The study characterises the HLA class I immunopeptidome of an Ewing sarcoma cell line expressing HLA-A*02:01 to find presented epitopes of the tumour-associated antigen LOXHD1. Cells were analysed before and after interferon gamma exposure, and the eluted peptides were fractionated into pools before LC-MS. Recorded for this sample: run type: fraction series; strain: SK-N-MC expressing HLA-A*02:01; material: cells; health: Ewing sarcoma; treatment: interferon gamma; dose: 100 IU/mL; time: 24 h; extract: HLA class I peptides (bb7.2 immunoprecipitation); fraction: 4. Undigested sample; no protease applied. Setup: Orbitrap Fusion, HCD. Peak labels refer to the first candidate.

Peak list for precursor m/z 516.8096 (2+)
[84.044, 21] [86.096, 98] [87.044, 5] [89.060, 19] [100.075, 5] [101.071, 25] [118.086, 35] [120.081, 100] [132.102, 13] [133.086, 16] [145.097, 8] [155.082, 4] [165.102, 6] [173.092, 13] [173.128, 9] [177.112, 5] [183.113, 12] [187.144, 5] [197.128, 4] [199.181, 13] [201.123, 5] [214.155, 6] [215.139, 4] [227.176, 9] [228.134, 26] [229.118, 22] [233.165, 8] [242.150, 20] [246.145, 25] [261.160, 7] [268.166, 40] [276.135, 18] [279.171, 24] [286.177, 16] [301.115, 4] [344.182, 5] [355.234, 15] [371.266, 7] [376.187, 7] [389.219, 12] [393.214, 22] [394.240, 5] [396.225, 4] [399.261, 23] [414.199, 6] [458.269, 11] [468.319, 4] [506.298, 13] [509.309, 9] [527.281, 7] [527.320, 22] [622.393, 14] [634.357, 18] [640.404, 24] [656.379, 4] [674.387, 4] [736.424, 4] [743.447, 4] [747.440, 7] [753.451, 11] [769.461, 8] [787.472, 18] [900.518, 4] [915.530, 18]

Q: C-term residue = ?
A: Valine (V).

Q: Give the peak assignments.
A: 84.044: immonium Q-17; 86.096: immonium L/I; 100.075: y1-18; 101.071: immonium Q; 118.086: y1; 120.081: immonium F; 145.097: a2; 155.082: b2-18; 173.092: b2; 187.144: TI-28 internal; 197.128: TI-18 internal; 199.181: II-28 internal; 214.155: IQ-28 internal; 215.139: TI internal; 227.176: II internal; 228.134: y2-18; 229.118: y2-17; 233.165: LF-28 internal; 242.150: IQ internal; 246.145: y2; 261.160: LF internal; 268.166: b3-18; 276.135: FQ internal; 286.177: b3; 355.234: IIQ internal; 371.266: a4; 376.187: y3-17; 389.219: QLF internal; 393.214: y3; 399.261: b4; 468.319: IIQL internal; 506.298: y4; 509.309: b5-18; 527.320: b5; 622.393: b6-18; 634.357: y5; 640.404: b6; 747.440: y6; 769.461: b7-18; 787.472: b7; 915.530: b8

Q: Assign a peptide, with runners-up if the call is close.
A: ATIIQLFQV (0.99)